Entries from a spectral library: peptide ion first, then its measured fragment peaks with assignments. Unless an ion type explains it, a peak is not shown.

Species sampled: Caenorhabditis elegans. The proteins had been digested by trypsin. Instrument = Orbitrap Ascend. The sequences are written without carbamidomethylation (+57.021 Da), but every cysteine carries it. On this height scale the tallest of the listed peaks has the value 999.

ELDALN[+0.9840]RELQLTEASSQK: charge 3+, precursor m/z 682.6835
129.102 109 y1-H2O
215.139 563 a2
225.123 181 y4²⁺
340.150 229 b3-H2O
362.204 116 y3
411.187 239 b4-H2O
449.236 181 y4
520.272 323 y5
649.314 453 y6
695.369 149 y12²⁺
744.376 108 y13-NH3²⁺
750.362 831 y7
752.884 358 y13²⁺
809.427 309 y14²⁺
844.947 331 y15²⁺
863.447 518 y8
902.459 999 y16²⁺
924.441 334 b8-H2O
941.472 139 b17-H2O²⁺
942.454 106 b8
991.506 152 y9
1037.527 255 b9-H2O
1055.543 100 b9
1165.590 264 b10-H2O
1183.601 153 b10
Confidence in the match: 98%

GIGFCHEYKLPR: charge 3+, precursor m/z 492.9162
110.071 58 imm(H)
120.081 57 imm(F)
133.043 26 imm(C(cam))
136.076 245 imm(Y)
143.118 504 a2
171.113 43 b2
175.119 48 y1
228.134 30 b3
272.172 82 y2
385.256 57 y3
436.217 60 y10³⁺
471.761 61 y7²⁺
513.349 36 y4
551.777 155 y8²⁺
625.309 64 y9²⁺
653.822 999 y10²⁺
676.417 88 y5
805.457 102 y6
942.516 76 y7
1102.543 27 y8
Confidence in the match: 90%